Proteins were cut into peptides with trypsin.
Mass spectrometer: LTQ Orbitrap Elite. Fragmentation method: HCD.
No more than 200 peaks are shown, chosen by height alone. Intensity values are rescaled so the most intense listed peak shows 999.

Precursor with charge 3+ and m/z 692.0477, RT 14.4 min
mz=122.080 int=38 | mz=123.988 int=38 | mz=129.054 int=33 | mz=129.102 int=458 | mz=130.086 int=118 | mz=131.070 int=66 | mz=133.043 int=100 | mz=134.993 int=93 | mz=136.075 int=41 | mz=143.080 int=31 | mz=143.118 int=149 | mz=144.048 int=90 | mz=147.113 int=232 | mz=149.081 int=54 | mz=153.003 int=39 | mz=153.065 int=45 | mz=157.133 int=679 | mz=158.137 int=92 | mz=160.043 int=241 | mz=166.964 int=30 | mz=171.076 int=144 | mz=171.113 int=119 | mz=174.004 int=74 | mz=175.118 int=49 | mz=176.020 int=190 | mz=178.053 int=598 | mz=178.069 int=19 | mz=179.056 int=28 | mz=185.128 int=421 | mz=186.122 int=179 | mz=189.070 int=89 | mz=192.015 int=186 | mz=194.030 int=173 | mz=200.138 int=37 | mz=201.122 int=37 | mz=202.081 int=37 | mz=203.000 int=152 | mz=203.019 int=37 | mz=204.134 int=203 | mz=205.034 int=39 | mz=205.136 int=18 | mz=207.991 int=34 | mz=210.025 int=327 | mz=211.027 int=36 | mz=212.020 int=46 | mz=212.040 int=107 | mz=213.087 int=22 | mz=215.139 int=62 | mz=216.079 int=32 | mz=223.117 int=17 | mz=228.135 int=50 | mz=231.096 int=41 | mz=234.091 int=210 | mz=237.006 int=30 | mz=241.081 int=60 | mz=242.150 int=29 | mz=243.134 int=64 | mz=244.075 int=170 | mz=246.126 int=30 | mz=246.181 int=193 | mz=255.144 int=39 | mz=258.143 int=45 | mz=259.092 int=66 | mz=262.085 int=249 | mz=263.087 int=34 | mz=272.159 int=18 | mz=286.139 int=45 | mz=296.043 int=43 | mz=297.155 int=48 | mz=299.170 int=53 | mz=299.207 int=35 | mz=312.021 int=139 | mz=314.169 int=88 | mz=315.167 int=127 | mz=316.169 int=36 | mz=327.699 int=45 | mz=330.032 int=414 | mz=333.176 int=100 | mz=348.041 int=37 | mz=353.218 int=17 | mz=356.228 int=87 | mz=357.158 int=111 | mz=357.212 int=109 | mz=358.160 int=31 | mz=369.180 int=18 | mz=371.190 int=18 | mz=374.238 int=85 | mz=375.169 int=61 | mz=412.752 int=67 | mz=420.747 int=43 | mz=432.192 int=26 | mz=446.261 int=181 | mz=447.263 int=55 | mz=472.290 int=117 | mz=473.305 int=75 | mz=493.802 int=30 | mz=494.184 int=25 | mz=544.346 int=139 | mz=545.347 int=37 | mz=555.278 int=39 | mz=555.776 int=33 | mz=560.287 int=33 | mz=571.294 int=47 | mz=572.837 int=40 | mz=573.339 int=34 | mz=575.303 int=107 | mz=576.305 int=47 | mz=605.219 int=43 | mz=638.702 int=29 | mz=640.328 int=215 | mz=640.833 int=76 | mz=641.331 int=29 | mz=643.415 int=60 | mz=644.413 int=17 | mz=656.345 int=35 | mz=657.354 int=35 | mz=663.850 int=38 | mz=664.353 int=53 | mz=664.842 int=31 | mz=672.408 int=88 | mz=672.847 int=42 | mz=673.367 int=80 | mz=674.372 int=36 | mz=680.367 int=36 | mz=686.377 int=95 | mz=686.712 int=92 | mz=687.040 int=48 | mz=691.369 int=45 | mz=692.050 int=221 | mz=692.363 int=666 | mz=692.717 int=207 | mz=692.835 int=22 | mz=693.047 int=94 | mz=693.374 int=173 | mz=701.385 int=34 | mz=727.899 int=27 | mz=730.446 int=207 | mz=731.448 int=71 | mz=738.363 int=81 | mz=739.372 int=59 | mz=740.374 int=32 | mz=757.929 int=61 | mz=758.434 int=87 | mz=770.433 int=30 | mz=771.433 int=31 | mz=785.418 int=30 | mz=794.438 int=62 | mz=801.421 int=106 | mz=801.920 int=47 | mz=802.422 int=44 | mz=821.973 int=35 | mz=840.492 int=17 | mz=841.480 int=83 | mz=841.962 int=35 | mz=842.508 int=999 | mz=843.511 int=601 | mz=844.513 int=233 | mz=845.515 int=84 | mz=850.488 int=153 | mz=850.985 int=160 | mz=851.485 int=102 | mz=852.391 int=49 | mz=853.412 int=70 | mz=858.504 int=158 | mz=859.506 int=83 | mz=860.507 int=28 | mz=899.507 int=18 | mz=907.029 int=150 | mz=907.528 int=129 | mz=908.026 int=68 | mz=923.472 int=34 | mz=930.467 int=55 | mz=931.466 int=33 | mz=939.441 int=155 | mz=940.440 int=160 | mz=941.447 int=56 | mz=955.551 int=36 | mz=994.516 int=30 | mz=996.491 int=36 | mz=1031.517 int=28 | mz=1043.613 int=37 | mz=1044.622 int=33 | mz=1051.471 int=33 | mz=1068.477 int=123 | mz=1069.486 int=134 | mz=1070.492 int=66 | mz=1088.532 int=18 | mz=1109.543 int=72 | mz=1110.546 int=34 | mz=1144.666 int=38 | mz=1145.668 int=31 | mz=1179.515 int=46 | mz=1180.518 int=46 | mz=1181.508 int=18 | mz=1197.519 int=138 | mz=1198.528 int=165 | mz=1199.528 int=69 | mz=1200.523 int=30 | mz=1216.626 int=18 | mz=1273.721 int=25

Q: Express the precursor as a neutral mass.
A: Neutral mass = 3 × (m/z − 1.00728) = 2073.121 Da.

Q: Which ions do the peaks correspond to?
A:
mz,ion
147.113,y1
246.181,y2
374.238,y3
473.305,y4
544.346,y5
643.415,y6
730.446,y7
858.504,y8
493.802,y9(2+)
1043.613,y10
1144.666,y11
572.837,y11(2+)
1273.721,y12
701.385,y13(2+)
757.929,y14(2+)
821.973,y15(2+)
850.488,y16(2+)
907.029,y17(2+)
638.702,y18(3+)
262.085,b2
375.169,b3
432.192,b4
560.287,b5
673.367,b6
801.421,b7
930.467,b8
1031.517,b9
1088.532,b10
1216.626,b11
672.847,b12(2+)
129.102,y1-H2O
130.086,y1-NH3
356.228,y3-H2O
357.212,y3-NH3
840.492,y8-H2O
841.480,y8-NH3
420.747,y8-H2O(2+)
244.075,b2-H2O
357.158,b3-H2O
656.345,b6-NH3
663.850,b12-H2O(2+)
133.043,a1
234.091,a2
686.377,parent-NH3(3+)
692.050,parent(3+)
258.143,int. SVA
272.159,int. TLG
297.155,int. QSV-H2O
299.170,int. AVQ
299.207,int. LGK
315.167,int. QSV
371.190,int. LQE
263.087,b2 iso1
316.169,int. QSV iso1
358.160,b3-H2O iso1
545.347,y5 iso1
573.339,y11(2+) iso1
644.413,y6 iso1
664.353,b12-H2O(2+) iso1
674.372,b6 iso1
686.712,parent-NH3(3+) iso1
687.040,parent-NH3(3+) iso2
731.448,y7 iso1
758.434,y14(2+) iso1
802.422,b7 iso1
850.985,y16(2+) iso1
851.485,y16(2+) iso2
859.506,y8 iso1
860.507,y8 iso2
907.528,y17(2+) iso1
908.026,y17(2+) iso2
931.466,b8 iso1
1044.622,y10 iso1
1145.668,y11 iso1

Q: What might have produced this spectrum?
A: C[Carbamidomethyl]TLGKLQETGKQSVAVQVK
ID confidence: 99%
Probable co-eluting peptide: ALEESNYELEGK/2 at m/z 691.33, with b2 185.128, y2 204.134, b3 314.169, y3 333.176, y4 446.261, y5 575.303, y6 738.363, y8 939.441, y9 1068.477, y10 1197.519